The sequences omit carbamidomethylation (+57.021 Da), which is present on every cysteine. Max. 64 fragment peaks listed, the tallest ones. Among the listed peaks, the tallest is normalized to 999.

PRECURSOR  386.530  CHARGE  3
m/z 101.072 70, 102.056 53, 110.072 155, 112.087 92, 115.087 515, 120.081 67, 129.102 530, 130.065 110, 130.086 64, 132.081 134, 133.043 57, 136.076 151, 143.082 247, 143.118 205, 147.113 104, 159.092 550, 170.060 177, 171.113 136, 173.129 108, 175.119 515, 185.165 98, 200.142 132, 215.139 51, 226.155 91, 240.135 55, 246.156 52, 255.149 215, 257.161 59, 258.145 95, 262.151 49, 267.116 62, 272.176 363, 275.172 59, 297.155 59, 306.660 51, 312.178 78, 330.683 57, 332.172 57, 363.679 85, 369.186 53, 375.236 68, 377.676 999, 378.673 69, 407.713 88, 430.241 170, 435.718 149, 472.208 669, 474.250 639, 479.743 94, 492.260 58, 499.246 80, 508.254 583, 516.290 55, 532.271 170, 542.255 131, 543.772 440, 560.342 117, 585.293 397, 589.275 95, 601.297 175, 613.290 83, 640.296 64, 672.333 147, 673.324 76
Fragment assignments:
112.087: R-NH3 immonium
115.087: a2
143.082: b2
175.119: y1
246.156: y2
407.713: y7^2+
474.250: y4
479.743: y9^2+
499.246: y10-H2O^2+
508.254: y10^2+
543.772: y11^2+
589.275: y5
Proposed peptide: AAGSGPKDPMAR - 99%
Modified residues: none
Calculated mass: 1156.5659 Da
Bond coverage: 8 of 11

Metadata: The origin of the sample is Homo sapiens. Conditions of this sample: strain: HUVEC; material: endothelial cell lysate immunoprecipitate; treatment: untreated; time: 0 min; method: nanoLC-MS/MS Q Exactive, label-free DDA. Fragmentation | HCD.